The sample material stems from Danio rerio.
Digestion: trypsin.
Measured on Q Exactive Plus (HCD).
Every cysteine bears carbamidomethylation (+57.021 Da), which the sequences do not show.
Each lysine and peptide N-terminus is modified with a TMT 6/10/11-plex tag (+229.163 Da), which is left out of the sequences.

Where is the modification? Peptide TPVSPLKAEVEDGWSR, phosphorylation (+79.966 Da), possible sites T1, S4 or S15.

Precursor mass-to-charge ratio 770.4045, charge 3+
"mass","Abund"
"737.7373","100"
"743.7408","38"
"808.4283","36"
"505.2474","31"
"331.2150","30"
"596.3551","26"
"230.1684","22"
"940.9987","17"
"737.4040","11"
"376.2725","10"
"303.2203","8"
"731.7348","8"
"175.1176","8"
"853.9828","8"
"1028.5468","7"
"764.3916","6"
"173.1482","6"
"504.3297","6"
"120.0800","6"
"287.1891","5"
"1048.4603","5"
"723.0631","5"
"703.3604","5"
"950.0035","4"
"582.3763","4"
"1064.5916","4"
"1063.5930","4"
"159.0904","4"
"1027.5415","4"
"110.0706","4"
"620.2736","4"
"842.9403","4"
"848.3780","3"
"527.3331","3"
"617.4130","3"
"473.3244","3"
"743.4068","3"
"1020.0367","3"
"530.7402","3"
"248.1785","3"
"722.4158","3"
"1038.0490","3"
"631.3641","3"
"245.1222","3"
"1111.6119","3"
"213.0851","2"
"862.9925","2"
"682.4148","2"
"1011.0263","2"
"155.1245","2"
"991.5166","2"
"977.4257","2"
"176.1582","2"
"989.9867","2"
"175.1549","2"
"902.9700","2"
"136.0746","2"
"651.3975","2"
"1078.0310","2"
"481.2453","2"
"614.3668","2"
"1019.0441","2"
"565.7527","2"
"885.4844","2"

b1+ at 331.2150, b3+ at 527.3331 and y15++ at 989.9867 can be explained by S4 but not by T1. On the basis of y4+ at 505.2474, y12++ at 808.4283 and y9+ at 1048.4603, the site that fits is S4, not S15. Modified at S4: TPVS[Phospho]PLKAEVEDGWSR.

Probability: 0.99
Interpreted peaks: {"175.1176": "y1+", "505.2474": "y4+", "620.2736": "y5+", "848.3780": "y7+", "977.4257": "y8+", "1048.4603": "y9+", "703.3604": "y10++", "808.4283": "y12++", "989.9867": "y15++", "331.2150": "b1+", "527.3331": "b3+", "631.3641": "b7++", "902.9700": "b12++", "245.1222": "y2-NH3+", "842.9403": "y13-H3PO4++", "940.9987": "y15-H3PO4++", "596.3551": "b4-H3PO4+", "582.3763": "b7-H3PO4++", "682.4148": "b9-H3PO4++", "853.9828": "b12-H3PO4++", "1019.0441": "b15-H3PO4++", "303.2203": "a1+", "737.7373": "precursor-H3PO4+++", "764.3916": "precursor-H2O+++", "159.0904": "immonium W", "230.1684": "intact tag"}